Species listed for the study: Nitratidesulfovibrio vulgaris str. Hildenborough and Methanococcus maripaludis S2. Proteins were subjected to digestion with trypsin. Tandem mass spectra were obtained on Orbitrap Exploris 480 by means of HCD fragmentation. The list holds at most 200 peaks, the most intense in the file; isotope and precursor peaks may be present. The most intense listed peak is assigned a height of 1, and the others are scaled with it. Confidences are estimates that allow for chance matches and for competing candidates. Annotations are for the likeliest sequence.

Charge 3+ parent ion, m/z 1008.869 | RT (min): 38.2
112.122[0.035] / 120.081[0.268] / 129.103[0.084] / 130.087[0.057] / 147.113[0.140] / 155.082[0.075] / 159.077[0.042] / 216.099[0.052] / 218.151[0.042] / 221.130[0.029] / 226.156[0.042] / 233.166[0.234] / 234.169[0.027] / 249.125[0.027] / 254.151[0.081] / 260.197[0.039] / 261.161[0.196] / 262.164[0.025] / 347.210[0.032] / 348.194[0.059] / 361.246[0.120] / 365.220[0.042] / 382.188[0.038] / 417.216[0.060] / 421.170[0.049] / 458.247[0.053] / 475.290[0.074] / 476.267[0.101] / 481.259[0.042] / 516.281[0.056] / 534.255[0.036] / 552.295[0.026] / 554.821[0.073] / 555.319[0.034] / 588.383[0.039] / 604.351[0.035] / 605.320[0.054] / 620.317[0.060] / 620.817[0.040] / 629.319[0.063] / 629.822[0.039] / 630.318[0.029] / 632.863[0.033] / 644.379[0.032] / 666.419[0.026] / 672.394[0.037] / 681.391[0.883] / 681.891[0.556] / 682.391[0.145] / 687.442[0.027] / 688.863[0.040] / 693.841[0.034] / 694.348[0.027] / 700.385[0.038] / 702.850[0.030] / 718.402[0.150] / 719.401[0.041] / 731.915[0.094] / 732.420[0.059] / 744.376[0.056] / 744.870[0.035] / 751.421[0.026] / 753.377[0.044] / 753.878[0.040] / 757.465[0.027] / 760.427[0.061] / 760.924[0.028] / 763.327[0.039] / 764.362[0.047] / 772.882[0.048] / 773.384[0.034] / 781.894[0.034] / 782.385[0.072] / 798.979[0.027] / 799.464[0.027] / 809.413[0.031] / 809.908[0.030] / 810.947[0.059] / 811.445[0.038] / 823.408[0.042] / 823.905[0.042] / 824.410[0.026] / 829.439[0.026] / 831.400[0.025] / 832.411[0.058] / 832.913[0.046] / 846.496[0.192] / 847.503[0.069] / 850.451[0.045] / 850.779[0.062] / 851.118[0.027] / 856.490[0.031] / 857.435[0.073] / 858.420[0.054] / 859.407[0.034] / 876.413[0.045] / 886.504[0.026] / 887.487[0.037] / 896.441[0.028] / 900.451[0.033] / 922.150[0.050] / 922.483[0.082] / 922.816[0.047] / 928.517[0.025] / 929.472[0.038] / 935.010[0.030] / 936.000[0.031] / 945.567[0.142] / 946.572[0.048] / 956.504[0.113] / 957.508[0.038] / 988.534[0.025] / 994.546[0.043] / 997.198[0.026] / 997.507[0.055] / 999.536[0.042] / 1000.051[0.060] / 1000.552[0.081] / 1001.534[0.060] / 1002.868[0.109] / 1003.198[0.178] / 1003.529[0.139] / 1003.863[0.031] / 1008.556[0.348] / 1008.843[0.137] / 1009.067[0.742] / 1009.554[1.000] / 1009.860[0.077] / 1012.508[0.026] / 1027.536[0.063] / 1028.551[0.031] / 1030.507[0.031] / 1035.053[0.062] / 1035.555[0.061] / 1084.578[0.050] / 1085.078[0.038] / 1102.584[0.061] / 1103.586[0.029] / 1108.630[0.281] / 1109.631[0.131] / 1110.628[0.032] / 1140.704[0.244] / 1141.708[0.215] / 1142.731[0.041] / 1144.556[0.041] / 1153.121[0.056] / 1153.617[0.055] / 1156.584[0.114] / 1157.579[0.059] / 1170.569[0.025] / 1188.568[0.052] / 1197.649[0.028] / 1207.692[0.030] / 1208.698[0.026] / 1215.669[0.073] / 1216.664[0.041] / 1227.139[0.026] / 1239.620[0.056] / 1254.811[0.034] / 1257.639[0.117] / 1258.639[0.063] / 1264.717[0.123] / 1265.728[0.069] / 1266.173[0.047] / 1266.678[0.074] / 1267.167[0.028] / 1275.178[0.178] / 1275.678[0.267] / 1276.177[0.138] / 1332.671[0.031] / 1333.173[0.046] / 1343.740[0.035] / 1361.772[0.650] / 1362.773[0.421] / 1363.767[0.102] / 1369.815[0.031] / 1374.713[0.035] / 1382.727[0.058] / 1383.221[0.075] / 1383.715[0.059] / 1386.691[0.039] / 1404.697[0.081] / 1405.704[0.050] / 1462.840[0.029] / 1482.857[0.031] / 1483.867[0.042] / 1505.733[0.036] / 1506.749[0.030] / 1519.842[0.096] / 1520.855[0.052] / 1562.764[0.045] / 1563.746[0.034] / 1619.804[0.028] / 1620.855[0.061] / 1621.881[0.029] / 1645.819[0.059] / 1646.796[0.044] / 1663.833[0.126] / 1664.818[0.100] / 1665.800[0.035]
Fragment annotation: 147.113 = y1 +K; 260.197 = y2 +I; 361.246 = y3 +T; 476.267 = y4 +D; 605.320 = y5 +E; 718.402 = y6 +L; 846.496 = y7 +K; 945.567 = y8 +V; 1108.630 = y9 +Y; 554.821 = y9 2+; 1207.692 = y10 +V; 604.351 = y10 2+; 1264.717 = y11 +G; 632.863 = y11 2+; 1361.772 = y12 +P; 681.391 = y12 2+; 1462.840 = y13 +T; 731.915 = y13 2+; 1519.842 = y14 +G; 760.427 = y14 2+; 810.947 = y15 2+ +T; 935.010 = y17 2+ +TF; 999.536 = y18 2+ +E; 1035.053 = y19 2+ +A; 1084.578 = y20 2+ +V; 1153.121 = y21 2+ +H; 1382.727 = y25 2+; 922.150 = y25 3+; 261.161 = b2 +FL; 348.194 = b3 +S; 857.435 = b7; 956.504 = b8 +V; 1027.536 = b9 +A; 1156.584 = b10 +E; 1257.639 = b11 +T; 629.319 = b11 2+; 1404.697 = b12 +F; 702.850 = b12 2+; 1505.733 = b13 +T; 753.377 = b13 2+; 1562.764 = b14 +G; 781.894 = b14 2+; 1663.833 = b15 +T; 832.411 = b15 2+; 1275.178 = b23 2+; 1332.671 = b24 2+ +D; 129.103 = y1-H2O; 130.087 = y1-NH3; 700.385 = y6-H2O; 1343.740 = y12-H2O; 672.394 = y12-H2O 2+; 751.421 = y14-H2O 2+; 458.247 = b4-H2O; 1239.620 = b11-H2O; 620.317 = b11-H2O 2+; 1386.691 = b12-H2O; 693.841 = b12-H2O 2+; 744.376 = b13-H2O 2+; 772.882 = b14-H2O 2+; 1645.819 = b15-H2O; 1646.796 = b15-NH3; 823.408 = b15-H2O 2+; 900.451 = b17-H2O 2+; 1266.173 = b23-H2O 2+; 233.166 = a2; 829.439 = a7; 1002.868 = precursor-H2O 3+; 155.082 = int(PG); 216.099 = int(SQ); 221.130 = int(TF-CO); 249.125 = int(TF); 254.151 = int(PGV); 382.188 = int(PFH); 417.216 = int(PGVY); 481.259 = int(PFHV); 516.281 = int(PGVYV); 552.295 = int(PFHVA); 644.379 = int(PGVYVK); 120.081 = immonium F; 234.169 = a2 13C; 262.164 = b2 13C; 555.319 = y9 2+ 13C; 620.817 = b11-H2O 2+ 13C; 629.822 = b11 2+ 13C; 630.318 = b11 2+ 13C2; 681.891 = y12 2+ 13C; 682.391 = y12 2+ 13C2; 694.348 = b12-H2O 2+ 13C; 719.401 = y6 13C; 732.420 = y13 2+ 13C; 753.878 = b13 2+ 13C; 760.924 = y14 2+ 13C; 773.384 = b14-H2O 2+ 13C; 811.445 = y15 2+ 13C; 823.905 = b15-H2O 2+ 13C; 824.410 = b15-H2O 2+ 13C2; 832.913 = b15 2+ 13C; 847.503 = y7 13C; 922.483 = y25 3+ 13C; 922.816 = y25 3+ 13C2; 946.572 = y8 13C; 957.508 = b8 13C; 1003.198 = precursor-H2O 3+ 13C; 1003.529 = precursor-H2O 3+ 13C2; 1003.863 = precursor-H2O 3+ 13C3; 1035.555 = y19 2+ 13C; 1085.078 = y20 2+ 13C; 1109.631 = y9 13C; 1110.628 = y9 13C2; 1153.617 = y21 2+ 13C; 1157.579 = b10 13C; 1208.698 = y10 13C; 1258.639 = b11 13C; 1265.728 = y11 13C; 1266.678 = b23-H2O 2+ 13C; 1275.678 = b23 2+ 13C; 1276.177 = b23 2+ 13C2; 1333.173 = b24 2+ 13C; 1362.773 = y12 13C; 1363.767 = y12 13C2; 1383.221 = y25 2+ 13C; 1383.715 = y25 2+ 13C2; 1405.704 = b12 13C; 1520.855 = y14 13C
Possible sequences:
* FLSQPFHVAETFTGTPGVYVKLEDTIK (99%)
PTMs: none; Formula: C142H214N32O41; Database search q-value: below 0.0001; Source protein: ATP synthase subunit beta (atpD, Q72E04); Position in protein: 407-433; Taxon: Nitratidesulfovibrio vulgaris; Neutral mass: 3023.585 Da
Probable co-eluting peptide: GTFDLNDIPEKVVIGSIAK, charge 2, m/z 1008.56; its peaks: 159.077 = b2; 218.151 = y2; 421.170 = b4; 475.290 = y5; 534.255 = b5; 687.442 = y7; 763.327 = b7; 876.413 = b8; 1140.704 = y11; 1482.857 = y14